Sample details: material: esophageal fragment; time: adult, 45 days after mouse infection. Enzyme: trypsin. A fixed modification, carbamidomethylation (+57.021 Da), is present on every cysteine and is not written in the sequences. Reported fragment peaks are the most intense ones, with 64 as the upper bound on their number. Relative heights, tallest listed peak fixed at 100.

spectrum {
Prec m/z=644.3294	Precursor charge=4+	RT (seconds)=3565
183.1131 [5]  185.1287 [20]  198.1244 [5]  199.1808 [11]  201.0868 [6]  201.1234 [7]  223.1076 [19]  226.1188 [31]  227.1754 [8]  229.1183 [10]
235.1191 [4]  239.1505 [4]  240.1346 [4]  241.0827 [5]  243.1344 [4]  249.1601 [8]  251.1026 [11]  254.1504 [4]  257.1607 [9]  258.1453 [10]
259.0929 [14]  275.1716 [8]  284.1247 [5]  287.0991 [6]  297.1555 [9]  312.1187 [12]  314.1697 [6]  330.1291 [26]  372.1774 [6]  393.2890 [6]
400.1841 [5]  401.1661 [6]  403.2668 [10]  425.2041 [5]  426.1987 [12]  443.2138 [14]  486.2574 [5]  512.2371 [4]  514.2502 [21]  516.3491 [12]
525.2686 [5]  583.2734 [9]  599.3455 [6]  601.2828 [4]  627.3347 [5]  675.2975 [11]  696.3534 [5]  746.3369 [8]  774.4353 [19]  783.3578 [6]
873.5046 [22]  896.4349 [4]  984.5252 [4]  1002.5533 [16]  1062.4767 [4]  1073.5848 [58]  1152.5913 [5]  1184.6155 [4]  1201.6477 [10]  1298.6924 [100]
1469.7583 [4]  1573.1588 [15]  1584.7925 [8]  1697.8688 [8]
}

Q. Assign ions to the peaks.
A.
- 275.1716: y2
- 403.2668: y3
- 516.3491: y4
- 774.4353: y6
- 873.5046: y7
- 1002.5533: y8
- 1073.5848: y9
- 1201.6477: y10
- 1298.6924: y11
- 1469.7583: y13
- 1584.7925: y14
- 1697.8688: y15
- 185.1287: b2
- 314.1697: b3
- 443.2138: b4
- 514.2502: b5
- 627.3347: b6
- 257.1607: y2-H2O
- 258.1453: y2-NH3
- 1184.6155: y10-NH3
- 425.2041: b4-H2O
- 696.3534: b7-H2O
- 486.2574: a5
- 183.1131: internal IS-H2O
- 198.1244: internal PQ-CO
- 201.0868: internal EA
- 201.1234: internal IS
- 223.1076: internal SY-CO
- 226.1188: internal PQ
- 229.1183: internal LD
- 241.0827: internal EE-H2O
- 243.1344: internal IE
- 251.1026: internal SY
- 259.0929: internal EE
- 287.0991: internal DGN
- 297.1555: internal PQA
- 312.1187: internal EEA-H2O
- 330.1291: internal EEA
- 372.1774: internal IEE
- 400.1841: internal LDGN
- 426.1987: internal PQAE
- 525.2686: internal PQAEV

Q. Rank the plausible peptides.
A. AIEEAISYLDGNPQAEVEELKQK
Confidence in the match: 99%
Other contenders: -

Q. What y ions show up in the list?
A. y2, y3, y4, y6, y7, y8, y9, y10, y11, y13, y14 and y15.

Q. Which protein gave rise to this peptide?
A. Putative heat shock protein 70 (Hsp70) (G4V910), residues 592 to 614.

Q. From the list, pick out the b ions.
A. b2, b3, b4, b5 and b6.

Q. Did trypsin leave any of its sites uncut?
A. The count is 1, after K21.